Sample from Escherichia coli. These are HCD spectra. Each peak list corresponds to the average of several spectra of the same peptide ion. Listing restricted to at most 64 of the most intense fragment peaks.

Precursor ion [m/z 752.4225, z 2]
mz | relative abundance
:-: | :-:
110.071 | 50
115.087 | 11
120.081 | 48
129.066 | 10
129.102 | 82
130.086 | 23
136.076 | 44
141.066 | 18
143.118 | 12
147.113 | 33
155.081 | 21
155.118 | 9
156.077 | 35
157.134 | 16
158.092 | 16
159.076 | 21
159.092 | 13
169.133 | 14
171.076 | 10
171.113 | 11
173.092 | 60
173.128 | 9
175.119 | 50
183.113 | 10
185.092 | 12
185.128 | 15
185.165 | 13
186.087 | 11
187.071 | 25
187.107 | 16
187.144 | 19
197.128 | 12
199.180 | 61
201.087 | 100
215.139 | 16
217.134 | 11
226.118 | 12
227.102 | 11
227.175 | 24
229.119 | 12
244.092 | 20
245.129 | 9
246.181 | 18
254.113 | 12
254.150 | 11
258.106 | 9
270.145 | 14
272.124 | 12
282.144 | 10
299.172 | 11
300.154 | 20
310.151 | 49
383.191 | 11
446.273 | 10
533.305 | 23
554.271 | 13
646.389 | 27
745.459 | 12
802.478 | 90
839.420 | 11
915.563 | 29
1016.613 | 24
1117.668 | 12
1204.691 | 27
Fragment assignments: 158.092 [y1-17] | 173.092 [a2] | 175.119 [y1] | 201.087 [b2] | 282.144 [b3-18] | 300.154 [b3] | 446.273 [y4] | 533.305 [y5] | 646.389 [y6] | 745.459 [y7] | 802.478 [y8] | 915.563 [y9] | 1016.613 [y10] | 1117.668 [y11] | 1204.691 [y12]
Candidate: AEVSTTIGVLSSLAR (confident, 99%)
Modifications: none
Molecular formula: C64H114N18O23
Share of listed intensity explained: 34%
Cleavages seen: 11 of 14